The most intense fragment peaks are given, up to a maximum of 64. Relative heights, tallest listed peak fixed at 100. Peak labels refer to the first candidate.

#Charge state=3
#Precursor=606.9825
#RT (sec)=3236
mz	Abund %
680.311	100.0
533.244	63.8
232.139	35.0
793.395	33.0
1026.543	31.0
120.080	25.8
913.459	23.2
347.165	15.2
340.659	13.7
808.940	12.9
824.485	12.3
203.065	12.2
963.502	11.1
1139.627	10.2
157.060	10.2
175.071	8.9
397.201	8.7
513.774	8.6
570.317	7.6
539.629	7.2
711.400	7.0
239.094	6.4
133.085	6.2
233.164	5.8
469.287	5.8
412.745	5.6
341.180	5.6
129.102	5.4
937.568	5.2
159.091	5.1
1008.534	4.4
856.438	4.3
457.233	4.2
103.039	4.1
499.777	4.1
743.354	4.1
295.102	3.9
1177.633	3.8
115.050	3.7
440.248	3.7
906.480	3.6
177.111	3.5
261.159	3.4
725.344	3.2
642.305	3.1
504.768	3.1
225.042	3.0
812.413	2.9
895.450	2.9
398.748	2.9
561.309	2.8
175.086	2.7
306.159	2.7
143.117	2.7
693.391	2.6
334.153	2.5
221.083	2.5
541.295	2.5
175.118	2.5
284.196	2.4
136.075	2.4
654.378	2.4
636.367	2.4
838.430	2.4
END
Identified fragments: 175.118 y_1; 232.139 y_2; 347.165 y_3; 533.244 y_4; 680.311 y_5; 340.659 y_5²⁺; 793.395 y_6; 397.201 y_6²⁺; 906.480 y_7; 963.502 y_8; 1177.633 y_10; 808.940 y_14²⁺; 539.629 y_14³⁺; 203.065 b_2; 642.305 b_6; 743.354 b_7; 856.438 b_8; 913.459 b_9; 457.233 b_9²⁺; 1026.543 b_10; 513.774 b_10²⁺; 1139.627 b_11; 570.317 b_11²⁺; 725.344 b_7-H2O; 838.430 b_8-H2O; 895.450 b_9-H2O; 1008.534 b_10-H2O; 504.768 b_10-H2O²⁺; 561.309 b_11-H2O²⁺; 175.071 a_2; 233.164 int(LF-CO); 261.159 int(LF); 284.196 int(IGL); 306.159 int(FW-CO); 334.153 int(FW); 341.180 int(PDK); 440.248 int(PDKV); 541.295 int(PDKVT); 654.378 int(PDKVTI); 120.080 imm(F); 159.091 imm(W)
Best candidate: SDPDKVTIGLLFWDGR
Est. probability: 99%
Precursor mass error: -3.0 ppm
Intensity explained: 83%
Cleavages seen: 11 of 15
Organism: Homo sapiens
Precursor neutral mass: 1817.926 Da

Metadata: The sample comes from Homo sapiens. Experimental condition: material: urine. Method used for fragmentation: HCD.